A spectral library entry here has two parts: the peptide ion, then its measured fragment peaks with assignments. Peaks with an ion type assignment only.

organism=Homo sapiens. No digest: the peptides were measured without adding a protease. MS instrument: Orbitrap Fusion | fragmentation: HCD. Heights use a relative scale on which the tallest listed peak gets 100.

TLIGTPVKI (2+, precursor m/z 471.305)
86.10 100 Imm-L/I
132.10 58 y1+
187.14 33 a2+
727.47 22 y7+
215.14 17 b2+
614.39 9 y6+
84.08 6 Imm-K-NH3
260.20 6 y2+
456.32 6 y4+
197.13 3 b2-H2O+
325.22 3 internal PVK
328.22 2 b3+
596.38 2 y6-H2O+
709.46 2 y7-H2O+
462.30 2 parent-H2O++
557.37 1 y5+
682.41 1 b7+
272.16 1 internal IGT
364.24 1 y7++
355.23 1 y7-H2O++
355.20 1 internal GTPV
284.20 1 internal LIG
Confidence: 99%

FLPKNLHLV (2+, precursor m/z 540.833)
86.10 100 Imm-L/I
120.08 78 Imm-F
820.51 62 y7+
410.76 61 y7++
233.17 53 a2+
84.08 34 Imm-K-NH3
110.07 30 Imm-H
590.34 25 internal PKNLH
261.16 19 b2+
703.43 15 internal PKNLHL
251.15 14 internal LH
482.29 12 b8++
213.16 12 y2-H2O+
425.75 11 b7++
723.45 10 y6+
231.17 10 y2+
368.23 9 y3+
365.19 9 internal NLH
226.16 9 internal PK
595.36 9 y5+
453.28 9 internal LPKN
850.49 8 b7+
223.16 6 internal LH-CO
493.29 6 internal KNLH
340.20 5 internal PKN
467.30 4 y8++
713.44 4 b6+
118.09 4 y1+
101.11 3 Imm-K
Confidence: 99%